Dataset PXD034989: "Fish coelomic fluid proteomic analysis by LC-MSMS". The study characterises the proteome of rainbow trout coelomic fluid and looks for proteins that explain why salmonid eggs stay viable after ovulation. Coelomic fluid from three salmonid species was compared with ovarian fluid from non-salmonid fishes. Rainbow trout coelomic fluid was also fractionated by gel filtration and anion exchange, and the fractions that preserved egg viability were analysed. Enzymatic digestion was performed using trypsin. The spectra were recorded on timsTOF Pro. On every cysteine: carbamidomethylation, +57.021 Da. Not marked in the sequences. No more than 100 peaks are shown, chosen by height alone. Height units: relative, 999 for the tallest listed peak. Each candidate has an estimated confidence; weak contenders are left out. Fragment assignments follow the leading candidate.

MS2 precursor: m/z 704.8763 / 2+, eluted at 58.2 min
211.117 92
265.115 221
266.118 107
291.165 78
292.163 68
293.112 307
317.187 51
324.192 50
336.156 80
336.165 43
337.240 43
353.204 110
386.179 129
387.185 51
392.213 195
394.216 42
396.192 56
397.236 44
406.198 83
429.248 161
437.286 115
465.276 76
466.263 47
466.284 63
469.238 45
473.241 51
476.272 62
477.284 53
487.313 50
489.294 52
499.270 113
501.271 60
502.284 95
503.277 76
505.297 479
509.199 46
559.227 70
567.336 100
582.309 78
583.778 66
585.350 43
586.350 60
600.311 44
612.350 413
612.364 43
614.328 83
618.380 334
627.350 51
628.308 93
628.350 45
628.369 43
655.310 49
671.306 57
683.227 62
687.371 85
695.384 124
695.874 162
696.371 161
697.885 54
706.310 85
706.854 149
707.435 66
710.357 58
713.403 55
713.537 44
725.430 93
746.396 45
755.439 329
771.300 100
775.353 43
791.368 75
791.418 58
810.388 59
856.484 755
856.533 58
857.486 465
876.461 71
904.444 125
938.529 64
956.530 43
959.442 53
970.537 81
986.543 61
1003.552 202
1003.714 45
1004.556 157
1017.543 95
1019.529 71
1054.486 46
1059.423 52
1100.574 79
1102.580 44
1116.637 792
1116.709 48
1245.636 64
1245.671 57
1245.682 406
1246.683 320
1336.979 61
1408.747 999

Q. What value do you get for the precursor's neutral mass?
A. 1407.738 Da, i.e. (m/z − 1.00728) × 2.

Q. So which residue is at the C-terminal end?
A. K (lysine).

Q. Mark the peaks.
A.
* 291.165 = y3 +SGK
* 392.213 = y4 +T
* 505.297 = y5 +I
* 618.380 = y6 +L
* 755.439 = y7 +H
* 856.484 = y8 +T
* 1003.552 = y9 +F
* 502.284 = y9(2+)
* 1116.637 = y10 +I
* 1245.682 = y11 +E
* 293.112 = b2 +YE
* 406.198 = b3 +I
* 791.368 = b6 +FTH
* 396.192 = b6(2+)
* 904.444 = b7 +L
* 1017.543 = b8 +I
* 1100.574 = b9-18
* 265.115 = a2
* 876.461 = a7
* 695.874 = prec-18(2+)
* 1408.747 = prec
* 386.179 = int FTH
* 387.185 = int FTH iso1
* 696.371 = prec-18(2+) iso1
* 857.486 = y8 iso1
* 1004.556 = y9 iso1
* 1246.683 = y11 iso1

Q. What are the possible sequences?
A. YEIFTHLITSGK [very strong, 99%]

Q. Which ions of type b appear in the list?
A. b2, b3, b6, b7 and b8.